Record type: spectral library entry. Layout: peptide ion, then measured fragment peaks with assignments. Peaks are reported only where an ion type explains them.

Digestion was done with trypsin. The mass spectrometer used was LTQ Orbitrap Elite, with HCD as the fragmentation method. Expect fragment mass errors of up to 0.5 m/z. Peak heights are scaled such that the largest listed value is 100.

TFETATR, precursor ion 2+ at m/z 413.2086
120.16	17	imm. F
157.16	9	y_1-18
175.18	9	y_1
221.22	100	a_2
231.19	2	b_2-18
249.12	18	b_2
259.17	5	y_2-17
276.21	4	y_2
330.26	2	y_3-17
347.23	7	y_3
404.38	3	p-18^2
448.29	35	y_4
449.19	7	y_4 iso1
559.31	14	y_5-18
577.33	82	y_5
578.29	20	y_5 iso1
724.41	9	y_6
725.38	3	y_6 iso1
Posterior probability: 0.99

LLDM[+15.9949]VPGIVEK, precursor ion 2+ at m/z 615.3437
129.14	5	y_1-18
147.10	6	y_1
199.22	67	a_2
227.21	17	b_2
258.20	4	y_2-18
276.23	7	y_2
342.26	14	b_3
375.32	9	y_3
444.95	4	y_8^2
470.41	5	y_4-18
488.28	2	y_4
489.29	13	b_4
490.32	3	b_4 iso1
502.42	10	y_9^2
545.32	5	y_5
558.92	11	y_10^2
560.33	9	a_5
588.34	6	b_5
624.34	3	y_6-18
642.45	100	y_6
643.40	27	y_6 iso1
741.47	20	y_7
855.54	3	b_8
888.54	14	y_8
889.52	5	y_8 iso1
985.55	2	y_9-18
1003.56	53	y_9
1004.59	24	y_9 iso1
1116.65	4	y_10
1117.72	3	y_10 iso1
Posterior probability: 0.99

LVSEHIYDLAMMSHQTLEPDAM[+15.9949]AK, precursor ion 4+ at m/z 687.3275
185.19	71	a_2
213.14	31	b_2
324.72	43	y_6^2
597.61	19	y_16^3
628.99	18	y_11^2
648.33	42	y_6
773.69	42	y_20^3
803.63	47	y_14^2
839.36	71	y_15^2
845.66	100	y_22^3
878.68	38	b_15^2 or y_23^3
920.12	34	b_16-18^2
928.86	25	b_16^2
953.01	31	y_17^2
957.56	20	b_8
976.67	16	b_17-18^2
1034.74	20	y_18^2
Posterior probability: 0.99

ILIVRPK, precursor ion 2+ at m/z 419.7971
129.07	12	y_1-18
147.09	7	y_1
199.19	55	a_2
227.18	25	b_2
244.17	6	y_2
340.26	5	b_3
363.37	9	y_6^2
400.27	6	y_3
499.33	34	y_4
500.29	8	y_4 iso1
612.44	100	y_5
613.43	29	y_5 iso1
725.56	31	y_6
726.54	13	y_6 iso1
Posterior probability: 0.99